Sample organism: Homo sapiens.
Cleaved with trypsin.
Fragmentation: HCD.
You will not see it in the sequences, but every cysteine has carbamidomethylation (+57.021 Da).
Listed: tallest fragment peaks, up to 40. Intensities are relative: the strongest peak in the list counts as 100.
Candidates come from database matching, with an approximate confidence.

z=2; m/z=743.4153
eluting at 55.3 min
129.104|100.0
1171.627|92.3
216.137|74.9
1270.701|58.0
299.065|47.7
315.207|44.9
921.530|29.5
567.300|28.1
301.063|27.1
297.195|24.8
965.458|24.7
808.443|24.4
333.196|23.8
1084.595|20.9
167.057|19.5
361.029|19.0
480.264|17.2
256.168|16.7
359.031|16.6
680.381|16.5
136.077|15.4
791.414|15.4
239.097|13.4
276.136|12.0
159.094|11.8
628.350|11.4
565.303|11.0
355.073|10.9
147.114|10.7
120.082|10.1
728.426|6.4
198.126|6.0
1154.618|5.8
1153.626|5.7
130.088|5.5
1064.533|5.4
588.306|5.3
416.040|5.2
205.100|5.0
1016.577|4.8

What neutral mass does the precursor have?
Computed: 1484.816 Da. Method: (m/z − 1.00728) × 2.

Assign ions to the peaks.
* 120.08 = imm(F)
* 129.10 = y(1)-H2O
* 130.09 = y(1)-NH3
* 136.08 = imm(Y)
* 147.11 = y(1)
* 159.09 = imm(W)
* 198.13 = b(2)-H2O
* 216.14 = b(2)
* 297.20 = b(3)-H2O
* 315.21 = b(3)
* 333.20 = y(2)
* 480.26 = y(3)
* 565.30 = b(5)
* 567.30 = y(4)
* 680.38 = y(5)
* 791.41 = y(6)-NH3
* 808.44 = y(6)
* 921.53 = y(7)
* 1084.60 = y(8)
* 1171.63 = y(9)
* 1270.70 = y(10)

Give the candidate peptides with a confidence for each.
1. SKVSYLQLSFWK: 99%

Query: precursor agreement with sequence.
Expected m/z 743.4087; deviation +8.9 ppm.